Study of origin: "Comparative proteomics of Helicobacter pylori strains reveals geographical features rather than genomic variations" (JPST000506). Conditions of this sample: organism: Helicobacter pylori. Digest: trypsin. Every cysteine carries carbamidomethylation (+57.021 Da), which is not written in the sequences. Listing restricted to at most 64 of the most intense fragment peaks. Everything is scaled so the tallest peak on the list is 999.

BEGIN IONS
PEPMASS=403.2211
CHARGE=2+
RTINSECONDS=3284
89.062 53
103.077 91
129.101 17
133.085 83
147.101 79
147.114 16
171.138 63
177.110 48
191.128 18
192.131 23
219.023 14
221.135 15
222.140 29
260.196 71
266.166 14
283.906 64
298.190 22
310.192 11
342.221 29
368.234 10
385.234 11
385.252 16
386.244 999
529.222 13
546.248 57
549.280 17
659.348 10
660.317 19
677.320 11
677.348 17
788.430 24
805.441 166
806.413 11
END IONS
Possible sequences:
1. KQSSDLK (0.45)
2. KQSSDIK (0.45)
Measured neutral mass: 804.428 Da
Peak labels (top candidate): 129.101 (y1-H2O+), 147.114 (y1+), 260.196 (y2+), 529.222 (b5-NH3+), 546.248 (b5+), 549.280 (y5+), 659.348 (b6+), 660.317 (y6-NH3+), 677.348 (y6+), 805.441 (prec+)